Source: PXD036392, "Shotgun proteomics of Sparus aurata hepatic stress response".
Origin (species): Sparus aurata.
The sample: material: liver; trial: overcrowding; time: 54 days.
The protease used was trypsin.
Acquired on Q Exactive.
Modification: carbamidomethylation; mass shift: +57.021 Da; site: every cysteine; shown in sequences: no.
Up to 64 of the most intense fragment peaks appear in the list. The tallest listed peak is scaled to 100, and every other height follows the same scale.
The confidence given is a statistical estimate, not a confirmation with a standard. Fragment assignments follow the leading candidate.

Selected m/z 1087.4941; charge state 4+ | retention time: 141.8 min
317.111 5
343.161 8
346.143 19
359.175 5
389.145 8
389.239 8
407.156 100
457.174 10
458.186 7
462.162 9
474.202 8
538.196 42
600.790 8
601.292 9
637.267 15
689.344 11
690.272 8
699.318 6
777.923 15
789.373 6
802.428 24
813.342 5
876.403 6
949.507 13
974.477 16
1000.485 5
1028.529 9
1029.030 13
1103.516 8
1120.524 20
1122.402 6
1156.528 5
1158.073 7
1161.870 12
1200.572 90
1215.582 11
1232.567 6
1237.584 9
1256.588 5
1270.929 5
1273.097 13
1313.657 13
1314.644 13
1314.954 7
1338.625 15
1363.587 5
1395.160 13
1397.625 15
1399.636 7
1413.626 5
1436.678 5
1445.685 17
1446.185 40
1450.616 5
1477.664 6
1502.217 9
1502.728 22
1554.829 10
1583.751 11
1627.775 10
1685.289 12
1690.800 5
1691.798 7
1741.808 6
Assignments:
y3: 389.239
y6: 689.344
y7: 802.428
y9: 974.477
y10: 1103.516
y11: 1200.572
y11++: 600.790
y12: 1313.657
y14: 1554.829
y14++: 777.923
y18++: 1028.529
y21++: 1158.073
y22++: 1215.582
y23++: 1273.097
y24++: 1338.625
y25++: 1395.160
y26++: 1445.685
y27++: 1502.217
y28++: 1583.751
y31++: 1741.808
y33+++: 1237.584
b3: 407.156
b4: 538.196
b5: 637.267
y26-H2O++: 1436.678
b3-H2O: 389.145
internal-NDS: 317.111
internal-DIN: 343.161
internal-MVD: 346.143
internal-QMV: 359.175
internal-DIND: 458.186
internal-QMVD: 474.202
y11++ 13C: 601.292
y18++ 13C: 1029.030
y26++ 13C: 1446.185
y27++ 13C: 1502.728
Candidate peptides: {"DYQMVDINDSYLTLMDDSGDTREDLKLPEGDLGQDIEK": 0.90}
Chemical formula: C183H288N46O72S2 | Theoretical neutral mass: 4345.9730 Da | Share of listed intensity explained: 74% | Bonds covered: 21 of 37 | Protein: Eukaryotic translation initiation factor 5A (eif5a2, A0A671YVD4) | Protein positions: 89-126 | Organism: Sparus aurata